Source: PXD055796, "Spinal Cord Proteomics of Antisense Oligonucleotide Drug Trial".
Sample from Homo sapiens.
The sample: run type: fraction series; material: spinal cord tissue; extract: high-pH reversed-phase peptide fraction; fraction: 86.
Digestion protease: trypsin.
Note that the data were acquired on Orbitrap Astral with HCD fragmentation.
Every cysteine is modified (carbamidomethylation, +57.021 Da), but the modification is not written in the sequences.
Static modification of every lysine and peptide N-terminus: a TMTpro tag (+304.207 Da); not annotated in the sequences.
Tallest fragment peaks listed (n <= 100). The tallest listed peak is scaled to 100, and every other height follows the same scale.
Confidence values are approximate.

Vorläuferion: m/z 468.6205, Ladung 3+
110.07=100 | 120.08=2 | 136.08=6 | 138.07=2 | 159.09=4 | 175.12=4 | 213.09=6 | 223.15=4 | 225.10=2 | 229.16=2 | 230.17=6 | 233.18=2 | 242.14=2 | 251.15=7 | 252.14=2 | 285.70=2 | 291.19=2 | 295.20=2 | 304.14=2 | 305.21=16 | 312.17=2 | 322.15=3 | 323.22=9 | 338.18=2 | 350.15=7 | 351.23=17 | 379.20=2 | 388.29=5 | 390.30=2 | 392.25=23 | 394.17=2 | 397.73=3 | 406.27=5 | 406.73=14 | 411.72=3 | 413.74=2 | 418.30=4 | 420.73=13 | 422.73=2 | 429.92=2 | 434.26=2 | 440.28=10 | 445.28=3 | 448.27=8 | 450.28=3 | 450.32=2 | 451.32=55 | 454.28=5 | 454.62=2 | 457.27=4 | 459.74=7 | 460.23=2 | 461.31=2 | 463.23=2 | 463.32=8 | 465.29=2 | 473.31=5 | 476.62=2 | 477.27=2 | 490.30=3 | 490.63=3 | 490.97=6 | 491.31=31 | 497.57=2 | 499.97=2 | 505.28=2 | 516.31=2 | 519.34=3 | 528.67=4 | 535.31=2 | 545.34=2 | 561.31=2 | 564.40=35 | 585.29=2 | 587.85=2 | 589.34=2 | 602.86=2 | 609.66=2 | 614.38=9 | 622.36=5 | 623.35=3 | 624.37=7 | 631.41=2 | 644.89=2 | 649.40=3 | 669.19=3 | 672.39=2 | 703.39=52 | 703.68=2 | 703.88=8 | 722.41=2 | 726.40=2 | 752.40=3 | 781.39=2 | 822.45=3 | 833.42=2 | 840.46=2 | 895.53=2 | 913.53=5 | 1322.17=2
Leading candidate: SVPDHLK
Confidence in the match: strong
Next best: n/a
Mods: only the fixed ones
Elemental formula: C51[13C]14H108N12[15N]4O17
Monoisotopic mass: 1402.8429 Da
Precursor mass error: -2.3 ppm
Share of listed intensity explained: 62%
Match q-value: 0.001
Protein match: Intermembrane lipid transfer protein VPS13C (VPS13C, Q709C8)
Residues: 1912-1918
Measured neutral mass: 1402.840 Da
Cleavage: one end was not made by the enzyme
Residues whose order the peaks leave open: P3-D4
Peaks accounted for:
ion	m/z
y1	451.32
y2	564.40
y3++	351.23
y5	913.53
y5++	457.27
b1	392.25
b2	491.31
b4	703.39
b5	840.46
b5++	420.73
b6++	477.27
y5-H2O	895.53
y5-H2O++	448.27
b2-H2O	473.31
b5-H2O	822.45
b5-H2O++	411.72
a2	463.32
int. PD	213.09
int. HL-CO	223.15
int. HL	251.15
int. PDH	350.15
immonium H	110.07
whole tag	305.21